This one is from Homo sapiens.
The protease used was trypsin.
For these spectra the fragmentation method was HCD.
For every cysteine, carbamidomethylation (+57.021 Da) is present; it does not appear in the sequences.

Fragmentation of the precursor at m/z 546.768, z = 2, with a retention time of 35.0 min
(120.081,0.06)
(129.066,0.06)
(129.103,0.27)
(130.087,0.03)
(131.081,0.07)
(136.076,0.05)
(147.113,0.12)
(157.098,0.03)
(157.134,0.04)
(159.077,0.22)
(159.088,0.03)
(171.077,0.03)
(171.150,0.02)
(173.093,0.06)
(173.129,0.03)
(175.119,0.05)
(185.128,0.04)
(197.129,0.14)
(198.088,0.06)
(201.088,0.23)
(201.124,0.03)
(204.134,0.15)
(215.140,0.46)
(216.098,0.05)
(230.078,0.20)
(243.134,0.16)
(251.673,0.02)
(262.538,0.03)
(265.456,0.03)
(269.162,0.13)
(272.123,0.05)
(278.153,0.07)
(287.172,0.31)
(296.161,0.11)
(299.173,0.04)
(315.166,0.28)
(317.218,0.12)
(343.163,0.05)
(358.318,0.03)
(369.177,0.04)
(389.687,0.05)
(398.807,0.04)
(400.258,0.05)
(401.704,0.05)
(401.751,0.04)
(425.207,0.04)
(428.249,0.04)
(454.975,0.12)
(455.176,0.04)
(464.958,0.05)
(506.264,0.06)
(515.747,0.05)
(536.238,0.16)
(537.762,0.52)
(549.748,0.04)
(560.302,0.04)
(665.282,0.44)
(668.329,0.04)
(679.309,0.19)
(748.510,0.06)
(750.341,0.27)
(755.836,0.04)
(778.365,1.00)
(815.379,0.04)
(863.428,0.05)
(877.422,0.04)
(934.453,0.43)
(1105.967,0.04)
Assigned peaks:
147.113	y1 +K
278.153	y2 +M
536.238	y4 +EE
665.282	y5 +Q(deam)
778.365	y6 +L
389.687	y6++
934.453	y8 +GV
159.077	b2 +GT
216.098	b3 +G
315.166	b4 +V
428.249	b5 +L
815.379	b8 +Q(deam)EE
129.103	y1-H2O
130.087	y1-NH3
198.088	b3-H2O
668.329	b7-H2O
131.081	a2
287.172	a4
400.258	a5
537.762	prec-H2O++
157.098	internal GV
215.140	internal LQ(deam)-CO
243.134	internal LQ(deam)
Peptide: GTGVLQ(deam)EEMK
Conf.: very strong, 99%
Mods: deamidation on Q6 | Calculated monoisotopic mass: 1091.5169 Da | Cleavages seen: 7 of 9 | Source protein: Conserved oligomeric Golgi complex subunit 1 (COG1, Q8WTW3) | Protein positions: 307-316 | Order not fixed by the main ion series: G1-T2